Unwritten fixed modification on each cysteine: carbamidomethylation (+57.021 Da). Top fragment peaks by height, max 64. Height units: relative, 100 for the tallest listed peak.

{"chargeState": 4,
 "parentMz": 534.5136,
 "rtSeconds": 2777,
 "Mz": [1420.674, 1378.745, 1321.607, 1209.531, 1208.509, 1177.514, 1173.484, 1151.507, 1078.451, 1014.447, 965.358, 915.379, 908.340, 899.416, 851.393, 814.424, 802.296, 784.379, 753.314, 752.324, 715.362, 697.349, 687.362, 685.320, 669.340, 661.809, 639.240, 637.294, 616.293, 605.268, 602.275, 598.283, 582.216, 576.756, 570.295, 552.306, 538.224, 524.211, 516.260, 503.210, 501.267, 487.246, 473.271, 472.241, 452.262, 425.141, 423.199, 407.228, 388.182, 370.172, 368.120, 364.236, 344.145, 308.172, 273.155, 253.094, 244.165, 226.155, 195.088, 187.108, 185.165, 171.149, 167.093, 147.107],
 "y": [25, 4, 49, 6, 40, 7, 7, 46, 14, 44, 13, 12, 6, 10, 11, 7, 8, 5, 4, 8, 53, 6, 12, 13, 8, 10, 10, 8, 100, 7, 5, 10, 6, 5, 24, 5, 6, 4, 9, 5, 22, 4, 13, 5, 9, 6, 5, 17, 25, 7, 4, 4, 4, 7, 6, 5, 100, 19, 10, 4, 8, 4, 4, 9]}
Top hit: SGKDIDVVLGHDDVDYYPK
Confidence: confident
Close rivals: none found
PTMs: none | Monoisotopic mass: 2134.0219 Da | Matched intensity: 74% | Cleavages seen: 15 of 18 | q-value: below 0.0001 | Organism: Sordaria macrospora | Observed mass: 2134.025 Da
Marked peaks: [(244.165, "y2"), (616.293, "b6"), (715.362, "b7"), (1321.607, "y11"), (1151.507, "y9"), (1014.447, "y8"), (1208.509, "y10"), (388.182, "b4"), (1420.674, "y12"), (570.295, "y4"), (501.267, "b5"), (226.155, "y2-18"), (407.228, "y3"), (473.271, "a5"), (685.320, "y5"), (195.088, "GH internal"), (598.283, "b6-18"), (899.416, "y7"), (370.172, "b4-18"), (308.172, "LGH internal"), (814.424, "b8"), (697.349, "b7-18"), (273.155, "b3"), (425.141, "GHDD internal"), (784.379, "y6"), (423.199, "LGHD internal"), (472.241, "KDID internal"), (253.094, "HD internal"), (167.093, "GH-28 internal"), (344.145, "DID internal"), (368.120, "HDD internal")]

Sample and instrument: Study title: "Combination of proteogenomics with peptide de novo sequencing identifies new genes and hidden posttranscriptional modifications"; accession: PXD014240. Organism(s): Sordaria macrospora. The peptides come from proteins digested with trypsin.